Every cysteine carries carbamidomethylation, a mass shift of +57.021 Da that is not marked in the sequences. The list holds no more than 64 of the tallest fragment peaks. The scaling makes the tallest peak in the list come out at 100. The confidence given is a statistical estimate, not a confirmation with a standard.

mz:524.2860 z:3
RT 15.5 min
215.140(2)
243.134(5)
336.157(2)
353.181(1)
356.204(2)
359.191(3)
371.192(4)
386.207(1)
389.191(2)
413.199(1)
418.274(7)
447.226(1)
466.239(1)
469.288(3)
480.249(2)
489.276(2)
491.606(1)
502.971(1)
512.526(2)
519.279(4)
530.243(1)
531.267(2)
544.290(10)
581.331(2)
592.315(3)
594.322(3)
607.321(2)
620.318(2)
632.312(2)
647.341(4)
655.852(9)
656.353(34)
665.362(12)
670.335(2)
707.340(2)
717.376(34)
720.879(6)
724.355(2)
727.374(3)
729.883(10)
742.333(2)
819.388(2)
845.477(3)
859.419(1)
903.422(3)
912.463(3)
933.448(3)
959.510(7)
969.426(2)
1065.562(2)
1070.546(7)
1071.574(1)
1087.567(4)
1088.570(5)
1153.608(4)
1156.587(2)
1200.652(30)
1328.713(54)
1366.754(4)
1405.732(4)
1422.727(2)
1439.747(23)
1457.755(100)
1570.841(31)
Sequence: IEQLQNKPSDLGTK
Conf.: near certain
PTMs: none; Formula: C67H115N19O24; Theoretical neutral mass: 1569.8362 Da; Precursor error: -0.0 ppm; Intensity explained: 76%; Source protein: Stress-induced-phosphoprotein 1 (Stip1, Q60864); Location: 156-169; Organism: Mus musculus; Neutral mass: 1569.836 Da; Specificity: one end was not made by the enzyme; Residues the ladder does not order: S9-K14
Matched peaks:
- y13, 1457.76
- y12, 1328.71
- y7, 717.38
- y12-NH3++, 656.35
- prec, 1570.84
- y11, 1200.65
- y13-H2O, 1439.75
- y10++, 544.29
- y12-H2O++, 655.85
- y10-NH3, 1070.55
- y9, 959.51
- y13-NH3++, 720.88
- b2, 243.13
- b3, 371.19
- y10, 1087.57
- y8, 845.48
- b5-H2O, 594.32
- y7++, 359.19
- y11-NH3++, 592.32
- y6, 620.32
- a2, 215.14
- int PSDL, 413.20
- b3-H2O, 353.18

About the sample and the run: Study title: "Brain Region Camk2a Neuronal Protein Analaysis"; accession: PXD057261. Biological source: Mus musculus. The sample: extract: BONCAT-labelled protein enrichment (DBCO beads). Protein cleavage by trypsin. Data acquired on timsTOF Pro.